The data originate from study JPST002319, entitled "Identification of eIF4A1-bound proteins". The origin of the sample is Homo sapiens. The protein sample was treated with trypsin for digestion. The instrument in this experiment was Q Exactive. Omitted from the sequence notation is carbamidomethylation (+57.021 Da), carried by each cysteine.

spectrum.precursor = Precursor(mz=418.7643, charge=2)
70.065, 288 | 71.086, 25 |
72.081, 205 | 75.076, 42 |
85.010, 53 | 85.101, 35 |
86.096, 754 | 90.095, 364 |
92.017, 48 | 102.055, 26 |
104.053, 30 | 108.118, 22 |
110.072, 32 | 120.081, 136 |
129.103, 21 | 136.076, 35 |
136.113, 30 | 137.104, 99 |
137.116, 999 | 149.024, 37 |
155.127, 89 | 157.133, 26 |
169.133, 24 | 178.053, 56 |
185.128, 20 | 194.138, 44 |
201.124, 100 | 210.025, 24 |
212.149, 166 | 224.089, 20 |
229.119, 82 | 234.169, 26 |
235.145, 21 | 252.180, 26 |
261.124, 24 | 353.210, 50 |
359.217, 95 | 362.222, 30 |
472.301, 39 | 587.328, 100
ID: LK(+8.01)DLFGK(+8.01)
Assignment confidence: 95%
Not ruled out: none
PTMs: a heavy SILAC label on K2 and a heavy SILAC label on K7
Theoretical neutral mass: 835.5138 Da
Error: +0.3 ppm
Explained intensity: 56%
Cleavages seen: 6 of 6
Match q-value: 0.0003
Precursor neutral mass: 835.514 Da
Residues the ladder does not order: none
Assigned peaks:
Imm-L/I	86.096
Imm-F	120.081
y1-H2O	137.116
y1	155.127
y2-H2O	194.138
y2	212.149
y3	359.217
y6^2	362.222
y4	472.301
y5	587.328